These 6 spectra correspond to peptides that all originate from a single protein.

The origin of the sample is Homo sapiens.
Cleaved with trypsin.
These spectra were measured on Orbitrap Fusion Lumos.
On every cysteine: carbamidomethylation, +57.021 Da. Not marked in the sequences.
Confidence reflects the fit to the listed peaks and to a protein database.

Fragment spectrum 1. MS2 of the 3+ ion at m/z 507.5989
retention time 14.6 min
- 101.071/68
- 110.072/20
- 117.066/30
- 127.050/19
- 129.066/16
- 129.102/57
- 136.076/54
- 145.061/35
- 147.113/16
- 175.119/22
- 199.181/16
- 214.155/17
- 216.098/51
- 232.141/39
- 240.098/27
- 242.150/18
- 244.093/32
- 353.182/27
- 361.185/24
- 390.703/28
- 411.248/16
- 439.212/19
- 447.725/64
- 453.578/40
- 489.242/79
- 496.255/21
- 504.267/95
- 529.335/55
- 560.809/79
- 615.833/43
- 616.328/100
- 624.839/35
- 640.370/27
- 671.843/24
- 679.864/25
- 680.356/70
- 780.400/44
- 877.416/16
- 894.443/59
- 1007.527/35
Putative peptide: GSQQLLNYKQEGR
Probability: 99%
Other contenders: none in contention
Annotation:
- 101.071/68 imm(Q)
- 110.072/20 unknown
- 117.066/30 a2
- 127.050/19 b2-H2O
- 129.066/16 unknown
- 129.102/57 unknown
- 136.076/54 imm(Y)
- 145.061/35 b2
- 147.113/16 unknown
- 175.119/22 y1
- 199.181/16 unknown
- 214.155/17 internal QL-CO
- 216.098/51 internal SQ
- 232.141/39 y2
- 240.098/27 unknown
- 242.150/18 internal QL
- 244.093/32 unknown
- 353.182/27 unknown
- 361.185/24 y3
- 390.703/28 y6++
- 411.248/16 unknown
- 439.212/19 y7-NH3++
- 447.725/64 y7++
- 453.578/40 unknown
- 489.242/79 y4
- 496.255/21 b5-H2O
- 504.267/95 y8++
- 529.335/55 unknown
- 560.809/79 y9++
- 615.833/43 y10-H2O++
- 616.328/100 y10-NH3++
- 624.839/35 y10++
- 640.370/27 unknown
- 671.843/24 unknown
- 679.864/25 y11-H2O++
- 680.356/70 y11-NH3++
- 780.400/44 y6
- 877.416/16 y7-NH3
- 894.443/59 y7
- 1007.527/35 y8

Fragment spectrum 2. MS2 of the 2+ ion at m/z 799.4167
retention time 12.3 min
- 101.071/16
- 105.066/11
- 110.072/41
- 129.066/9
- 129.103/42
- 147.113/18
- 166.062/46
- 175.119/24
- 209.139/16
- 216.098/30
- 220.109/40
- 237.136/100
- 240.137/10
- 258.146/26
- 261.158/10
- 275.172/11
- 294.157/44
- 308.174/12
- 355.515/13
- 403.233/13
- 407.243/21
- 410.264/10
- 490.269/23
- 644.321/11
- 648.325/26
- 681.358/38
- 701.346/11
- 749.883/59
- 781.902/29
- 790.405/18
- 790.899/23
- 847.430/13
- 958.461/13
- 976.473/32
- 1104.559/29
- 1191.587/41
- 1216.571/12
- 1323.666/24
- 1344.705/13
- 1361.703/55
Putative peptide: VHGLSKEQASASGAQK
Probability: 99%
Other contenders: none in contention
Annotation:
- 101.071/16 imm(Q)
- 105.066/11 unknown
- 110.072/41 imm(H)
- 129.066/9 internal GA
- 129.103/42 y1-H2O
- 147.113/18 y1
- 166.062/46 unknown
- 175.119/24 unknown
- 209.139/16 a2
- 216.098/30 internal ASG
- 220.109/40 unknown
- 237.136/100 b2
- 240.137/10 unknown
- 258.146/26 y2-NH3
- 261.158/10 unknown
- 275.172/11 y2
- 294.157/44 b3
- 308.174/12 internal HGL
- 355.515/13 unknown
- 403.233/13 y4
- 407.243/21 b4
- 410.264/10 unknown
- 490.269/23 y5
- 644.321/11 unknown
- 648.325/26 y7
- 681.358/38 y14++
- 701.346/11 unknown
- 749.883/59 y15++
- 781.902/29 unknown
- 790.405/18 precursor-H2O++
- 790.899/23 precursor-NH3++
- 847.430/13 y9
- 958.461/13 y10-H2O
- 976.473/32 y10
- 1104.559/29 y11
- 1191.587/41 y12
- 1216.571/12 unknown
- 1323.666/24 b14
- 1344.705/13 unknown
- 1361.703/55 y14

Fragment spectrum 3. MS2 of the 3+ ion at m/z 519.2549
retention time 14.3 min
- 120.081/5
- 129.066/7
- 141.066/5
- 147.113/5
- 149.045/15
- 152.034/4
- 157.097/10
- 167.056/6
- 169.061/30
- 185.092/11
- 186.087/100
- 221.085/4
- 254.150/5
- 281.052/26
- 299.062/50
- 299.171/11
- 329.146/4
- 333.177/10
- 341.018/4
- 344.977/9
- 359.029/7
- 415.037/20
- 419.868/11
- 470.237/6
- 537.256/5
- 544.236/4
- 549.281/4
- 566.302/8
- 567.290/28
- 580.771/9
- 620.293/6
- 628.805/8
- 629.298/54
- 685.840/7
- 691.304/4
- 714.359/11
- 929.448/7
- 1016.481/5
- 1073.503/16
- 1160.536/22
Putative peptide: GQLPSGSSQFPHGQ[Deamidated]K
Probability: 95%
Other contenders: none in contention
Annotation:
- 120.081/5 imm(F)
- 129.066/7 unknown
- 141.066/5 unknown
- 147.113/5 y1
- 149.045/15 unknown
- 152.034/4 unknown
- 157.097/10 internal PS-CO
- 167.056/6 unknown
- 169.061/30 b2-NH3
- 185.092/11 internal PS
- 186.087/100 b2
- 221.085/4 unknown
- 254.150/5 unknown
- 281.052/26 unknown
- 299.062/50 unknown
- 299.171/11 b3
- 329.146/4 internal PSGS
- 333.177/10 y3
- 341.018/4 unknown
- 344.977/9 unknown
- 359.029/7 unknown
- 415.037/20 unknown
- 419.868/11 y12+++
- 470.237/6 y4
- 537.256/5 y10++
- 544.236/4 internal PSGSSQ
- 549.281/4 unknown
- 566.302/8 unknown
- 567.290/28 y5
- 580.771/9 y11++
- 620.293/6 y12-H2O++
- 628.805/8 unknown
- 629.298/54 y12++
- 685.840/7 y13++
- 691.304/4 unknown
- 714.359/11 y6
- 929.448/7 y8
- 1016.481/5 y9
- 1073.503/16 y10
- 1160.536/22 y11

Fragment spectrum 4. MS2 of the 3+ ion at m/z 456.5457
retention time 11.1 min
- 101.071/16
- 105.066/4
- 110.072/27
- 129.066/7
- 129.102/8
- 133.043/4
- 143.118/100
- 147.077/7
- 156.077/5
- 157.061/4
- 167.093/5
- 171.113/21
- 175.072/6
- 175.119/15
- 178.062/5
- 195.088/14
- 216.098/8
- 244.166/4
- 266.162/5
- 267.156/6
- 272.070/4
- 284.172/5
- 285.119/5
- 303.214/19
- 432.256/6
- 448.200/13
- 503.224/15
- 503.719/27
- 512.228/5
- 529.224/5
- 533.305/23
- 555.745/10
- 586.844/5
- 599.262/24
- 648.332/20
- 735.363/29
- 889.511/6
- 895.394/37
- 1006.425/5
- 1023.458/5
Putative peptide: GLSSQCSN[Deamidated]TEKR
Probability: 99%
Other contenders: none in contention
Annotation:
- 101.071/16 imm(Q)
- 105.066/4 unknown
- 110.072/27 unknown
- 129.066/7 unknown
- 129.102/8 unknown
- 133.043/4 imm(C(cam))
- 143.118/100 a2
- 147.077/7 internal SS-CO
- 156.077/5 unknown
- 157.061/4 internal SS-H2O
- 167.093/5 unknown
- 171.113/21 b2
- 175.072/6 internal SS
- 175.119/15 y1
- 178.062/5 unknown
- 195.088/14 unknown
- 216.098/8 internal SQ
- 244.166/4 unknown
- 266.162/5 unknown
- 267.156/6 y4++
- 272.070/4 unknown
- 284.172/5 unknown
- 285.119/5 unknown
- 303.214/19 y2
- 432.256/6 y3
- 448.200/13 y7++
- 503.224/15 y8-H2O++
- 503.719/27 y8-NH3++
- 512.228/5 y8++
- 529.224/5 unknown
- 533.305/23 y4
- 555.745/10 y9++
- 586.844/5 unknown
- 599.262/24 y10++
- 648.332/20 y5
- 735.363/29 y6
- 889.511/6 unknown
- 895.394/37 y7
- 1006.425/5 y8-NH3
- 1023.458/5 y8

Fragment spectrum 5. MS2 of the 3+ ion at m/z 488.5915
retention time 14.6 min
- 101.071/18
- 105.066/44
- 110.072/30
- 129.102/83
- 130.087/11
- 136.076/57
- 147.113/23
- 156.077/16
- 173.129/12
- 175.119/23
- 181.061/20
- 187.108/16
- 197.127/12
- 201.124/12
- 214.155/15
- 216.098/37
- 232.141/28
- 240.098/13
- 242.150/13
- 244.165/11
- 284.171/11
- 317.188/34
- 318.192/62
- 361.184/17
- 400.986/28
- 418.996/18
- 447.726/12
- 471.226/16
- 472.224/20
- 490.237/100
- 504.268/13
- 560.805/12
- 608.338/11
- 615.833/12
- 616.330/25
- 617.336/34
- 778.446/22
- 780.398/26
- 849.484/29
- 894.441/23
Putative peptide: SQQLLNYKQEGR
Probability: 99%
Other contenders: none in contention
Annotation:
- 101.071/18 imm(Q)
- 105.066/44 unknown
- 110.072/30 unknown
- 129.102/83 unknown
- 130.087/11 unknown
- 136.076/57 imm(Y)
- 147.113/23 unknown
- 156.077/16 unknown
- 173.129/12 unknown
- 175.119/23 y1
- 181.061/20 unknown
- 187.108/16 unknown
- 197.127/12 unknown
- 201.124/12 unknown
- 214.155/15 unknown
- 216.098/37 b2
- 232.141/28 y2
- 240.098/13 unknown
- 242.150/13 unknown
- 244.165/11 unknown
- 284.171/11 unknown
- 317.188/34 unknown
- 318.192/62 unknown
- 361.184/17 y3
- 400.986/28 unknown
- 418.996/18 unknown
- 447.726/12 y7++
- 471.226/16 y4-H2O
- 472.224/20 unknown
- 490.237/100 unknown
- 504.268/13 y8++
- 560.805/12 y9++
- 608.338/11 unknown
- 615.833/12 y10-H2O++
- 616.330/25 y10-NH3++
- 617.336/34 y5
- 778.446/22 unknown
- 780.398/26 y6
- 849.484/29 unknown
- 894.441/23 y7

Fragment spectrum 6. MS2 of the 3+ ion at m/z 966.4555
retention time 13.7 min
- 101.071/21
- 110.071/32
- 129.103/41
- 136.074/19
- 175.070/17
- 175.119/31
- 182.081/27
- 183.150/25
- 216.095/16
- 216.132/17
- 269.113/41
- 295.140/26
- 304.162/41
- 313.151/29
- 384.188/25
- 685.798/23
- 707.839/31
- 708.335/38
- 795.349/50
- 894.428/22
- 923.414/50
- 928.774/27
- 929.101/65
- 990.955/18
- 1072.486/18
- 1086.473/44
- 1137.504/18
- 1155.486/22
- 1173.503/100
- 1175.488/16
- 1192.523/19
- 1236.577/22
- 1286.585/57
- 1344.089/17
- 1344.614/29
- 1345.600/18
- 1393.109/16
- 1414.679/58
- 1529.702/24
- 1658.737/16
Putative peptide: IPSQAQEYGHKEN[Deamidated]KISYQSSSTEER
Probability: 98%
Other contenders: none in contention
Annotation:
- 101.071/21 imm(Q)
- 110.071/32 imm(H)
- 129.103/41 unknown
- 136.074/19 imm(Y)
- 175.070/17 internal SS
- 175.119/31 y1
- 182.081/27 unknown
- 183.150/25 a2
- 216.095/16 unknown
- 216.132/17 unknown
- 269.113/41 unknown
- 295.140/26 internal PSQ-H2O
- 304.162/41 y2
- 313.151/29 internal PSQ
- 384.188/25 internal PSQA
- 685.798/23 unknown
- 707.839/31 y12++
- 708.335/38 y12++ isotope
- 795.349/50 y7
- 894.428/22 unknown
- 923.414/50 y8
- 928.774/27 unknown
- 929.101/65 unknown
- 990.955/18 y17++
- 1072.486/18 y18++
- 1086.473/44 y9
- 1137.504/18 unknown
- 1155.486/22 y10-H2O
- 1173.503/100 y10
- 1175.488/16 unknown
- 1192.523/19 y20-NH3++
- 1236.577/22 y21++
- 1286.585/57 y11
- 1344.089/17 y23++
- 1344.614/29 unknown
- 1345.600/18 unknown
- 1393.109/16 unknown
- 1414.679/58 y12
- 1529.702/24 y13
- 1658.737/16 y14

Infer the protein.
Semenogelin-2 (SEMG2, Q02383).

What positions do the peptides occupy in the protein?
GQLPSGSSQFPHGQK (30-44), GSQQLLNYKQEGR (102-114), SQQLLNYKQEGR (103-114), GLSSQCSNTEKR (154-165), VHGLSKEQASASGAQK (168-183), IPSQAQEYGHKENKISYQSSSTEER (392-416).

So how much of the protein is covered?
81 of its 582 residues (14%).